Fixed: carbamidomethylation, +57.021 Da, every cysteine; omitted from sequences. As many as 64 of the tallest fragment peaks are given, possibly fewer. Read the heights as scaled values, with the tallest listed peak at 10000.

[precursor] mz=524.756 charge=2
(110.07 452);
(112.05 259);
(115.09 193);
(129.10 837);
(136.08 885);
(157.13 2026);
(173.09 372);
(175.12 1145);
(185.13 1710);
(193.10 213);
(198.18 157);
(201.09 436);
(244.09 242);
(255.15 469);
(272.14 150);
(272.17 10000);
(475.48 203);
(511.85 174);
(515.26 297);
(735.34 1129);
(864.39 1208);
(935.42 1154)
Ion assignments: Y immonium = 136.08 | a2 = 157.13 | internal-AE-CO = 173.09 | y1 = 175.12 | b2 = 185.13 | internal-AE = 201.09 | internal-QD = 244.09 | y2-NH3 = 255.15 | y2 = 272.17 | y4 = 515.26 | y6 = 735.34 | y7 = 864.39 | y8 = 935.42
Best candidate: IAEGYQDPR
Confidence in the match: near certain
Other contenders: none
Modified residues: none
Molecular formula: C45H69N13O16
Share of listed intensity explained: 89%
Backbone bonds with an ion: 6 of 8
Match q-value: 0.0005
Protein: Aconitate hydratase B (acnB, Q1LCH1)
Residues: 634-642
Residues the ladder does not order: G4-Y5, Q6-D7

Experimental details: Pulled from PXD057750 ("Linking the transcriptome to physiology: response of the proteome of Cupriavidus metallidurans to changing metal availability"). Source organism: Cupriavidus metallidurans CH34. Experimental condition: medium: Tris-buffered mineral salt medium with sodium gluconate. Peptides were generated by digestion with trypsin. Instrument and fragmentation method: Orbitrap Exploris 480, HCD.